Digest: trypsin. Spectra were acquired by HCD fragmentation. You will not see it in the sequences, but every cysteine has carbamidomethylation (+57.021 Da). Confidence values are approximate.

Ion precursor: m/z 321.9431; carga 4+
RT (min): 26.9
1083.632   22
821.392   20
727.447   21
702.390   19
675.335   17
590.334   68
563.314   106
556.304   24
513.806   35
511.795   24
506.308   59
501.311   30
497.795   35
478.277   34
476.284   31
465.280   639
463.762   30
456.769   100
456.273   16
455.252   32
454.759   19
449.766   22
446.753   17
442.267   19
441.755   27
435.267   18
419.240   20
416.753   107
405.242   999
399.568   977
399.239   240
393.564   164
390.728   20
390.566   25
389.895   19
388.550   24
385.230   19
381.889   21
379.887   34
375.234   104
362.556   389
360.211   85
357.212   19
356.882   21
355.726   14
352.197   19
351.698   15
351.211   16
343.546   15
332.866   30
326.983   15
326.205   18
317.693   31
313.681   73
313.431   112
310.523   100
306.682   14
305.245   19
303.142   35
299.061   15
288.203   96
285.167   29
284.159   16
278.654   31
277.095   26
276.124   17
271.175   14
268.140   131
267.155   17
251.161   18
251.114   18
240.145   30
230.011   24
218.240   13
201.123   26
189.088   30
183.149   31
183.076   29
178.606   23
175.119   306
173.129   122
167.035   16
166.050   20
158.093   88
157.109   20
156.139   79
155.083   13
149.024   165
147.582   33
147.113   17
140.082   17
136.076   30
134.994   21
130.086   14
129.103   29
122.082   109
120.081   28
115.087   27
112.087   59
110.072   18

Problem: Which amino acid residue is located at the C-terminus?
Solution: R = arginine.

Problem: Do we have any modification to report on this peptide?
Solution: No reportable modification.

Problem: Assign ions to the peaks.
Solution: 175.119 [y1 +R]; 288.203 [y2 +L]; 375.234 [y3 +S]; 476.284 [y4 +T]; 563.314 [y5 +S]; 360.211 [y6^2 +R]; 416.753 [y7^2 +I]; 465.280 [y8^2 +P]; 310.523 [y8^3]; 362.556 [y9^3 +R]; 178.606 [b3^2 +AQR]; 405.242 [b7^2]; 157.109 [y1-18]; 158.093 [y1-17]; 271.175 [y2-17]; 702.390 [y6-17]; 351.698 [y6-17^2]; 456.273 [y8-18^2]; 456.769 [y8-17^2]; 183.076 [b2-17]; 173.129 [int SL-28]; 189.088 [int ST]; 201.123 [int SL]; 285.167 [int QR]; 112.087 [immonium R-17]

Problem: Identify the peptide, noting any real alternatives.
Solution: AQRPIRSTSLR
Probability correct: 99%

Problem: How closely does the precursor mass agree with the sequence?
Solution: The calculated value is m/z 321.9428, and the resulting error is +0.8 ppm.